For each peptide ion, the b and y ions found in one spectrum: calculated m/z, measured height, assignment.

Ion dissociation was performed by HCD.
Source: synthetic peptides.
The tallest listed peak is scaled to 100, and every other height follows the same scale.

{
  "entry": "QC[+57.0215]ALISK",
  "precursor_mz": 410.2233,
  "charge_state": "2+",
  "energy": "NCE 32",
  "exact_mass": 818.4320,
  "moz": [147.113, 230.660, 234.145, 266.179, 289.096, 346.194, 347.229, 360.134, 460.313, 473.218, 531.350, 586.302, 673.334, 691.381],
  "intensity": [27.5, 1.9, 100.0, 1.5, 5.7, 4.1, 34.9, 1.4, 21.5, 3.1, 45.7, 1.0, 4.0, 9.0],
  "label": ["y1", "y4(2+)", "y2", "y5(2+)", "b2", "y6(2+)", "y3", "b3", "y4", "b4", "y5", "b5", "b6", "y6"]
}

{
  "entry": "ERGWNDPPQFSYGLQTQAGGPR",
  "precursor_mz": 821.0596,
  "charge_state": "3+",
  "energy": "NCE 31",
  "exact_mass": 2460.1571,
  "moz": [175.119, 265.130, 286.151, 379.664, 386.215, 407.712, 457.252, 476.717, 540.747, 574.296, 585.310, 614.281, 643.295, 657.797, 686.358, 691.347, 758.322, 767.839, 814.417, 824.381, 852.429, 855.374, 927.501, 952.427, 984.522, 1002.964, 1038.482, 1080.486, 1088.514, 1147.585, 1227.554, 1234.617, 1314.586, 1381.686],
  "intensity": [32.6, 3.5, 8.7, 2.8, 18.9, 20.3, 17.8, 16.9, 20.6, 13.0, 18.6, 12.4, 25.1, 9.1, 66.3, 26.7, 100.0, 2.0, 54.0, 20.7, 21.6, 25.2, 3.9, 2.1, 62.4, 4.1, 3.3, 33.4, 6.5, 23.4, 4.8, 16.0, 1.1, 2.8],
  "label": ["y1", "b4(2+)", "b2", "b6(2+)", "y4", "y8(2+)", "y5", "b8(2+)", "b9(2+)", "y11(2+)", "y6", "b10(2+)", "b5", "b11(2+)", "y7", "y13(2+)", "b6", "b13(2+)", "y8", "b14(2+)", "y16(2+)", "b7", "y9", "b8", "y10", "b17(2+)", "b18(2+)", "b9", "y20(2+)", "y11", "b10", "y12", "b11", "y13"]
}

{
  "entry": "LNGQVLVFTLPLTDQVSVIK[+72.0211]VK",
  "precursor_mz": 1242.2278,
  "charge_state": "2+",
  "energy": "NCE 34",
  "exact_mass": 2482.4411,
  "moz": [147.113, 228.134, 246.181, 285.156, 413.214, 446.297, 512.283, 559.381, 625.367, 724.435, 745.482, 844.550, 972.609, 1087.636, 1188.683, 1398.820, 1511.904, 1612.952, 1760.020],
  "intensity": [5.6, 25.1, 5.6, 44.8, 25.7, 33.1, 37.9, 29.5, 16.3, 11.9, 45.0, 10.2, 14.6, 9.0, 9.1, 100.0, 13.8, 20.3, 23.4],
  "label": ["y1", "b2", "y2", "b3", "b4", "y3", "b5", "y4", "b6", "b7", "y6", "y7", "y8", "y9", "y10", "y12", "y13", "y14", "y15"]
}

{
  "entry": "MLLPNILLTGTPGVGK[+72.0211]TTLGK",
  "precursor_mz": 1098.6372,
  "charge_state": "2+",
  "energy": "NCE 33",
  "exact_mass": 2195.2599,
  "moz": [147.113, 204.134, 245.132, 317.218, 358.216, 418.266, 519.314, 569.312, 594.335, 682.396, 719.430, 776.451, 795.480, 875.520, 932.541, 1029.594, 1130.642, 1187.663, 1288.711, 1401.795, 1514.879, 1627.963, 1839.059],
  "intensity": [5.9, 12.0, 31.2, 6.3, 11.8, 8.2, 16.1, 17.3, 5.1, 15.9, 7.7, 27.7, 7.5, 3.0, 5.5, 100.0, 12.7, 35.7, 41.6, 36.6, 22.8, 3.1, 3.6],
  "label": ["y1", "y2", "b2", "y3", "b3", "y4", "y5", "b5", "y12(2+)", "b6", "y6", "y7", "b7", "y8", "y9", "y10", "y11", "y12", "y13", "y14", "y15", "y16", "y18"]
}

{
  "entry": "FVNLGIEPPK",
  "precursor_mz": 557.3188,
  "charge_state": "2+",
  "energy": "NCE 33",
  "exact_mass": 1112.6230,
  "moz": [147.113, 244.166, 247.144, 341.218, 361.187, 377.229, 470.261, 474.271, 531.293, 583.345, 640.366, 753.451, 867.493, 966.562],
  "intensity": [3.9, 14.8, 20.3, 100.0, 21.2, 0.5, 9.5, 1.1, 0.8, 2.8, 37.5, 12.1, 44.2, 5.4],
  "label": ["y1", "y2", "b2", "y3", "b3", "y7(2+)", "y4", "b4", "b5", "y5", "y6", "y7", "y8", "y9"]
}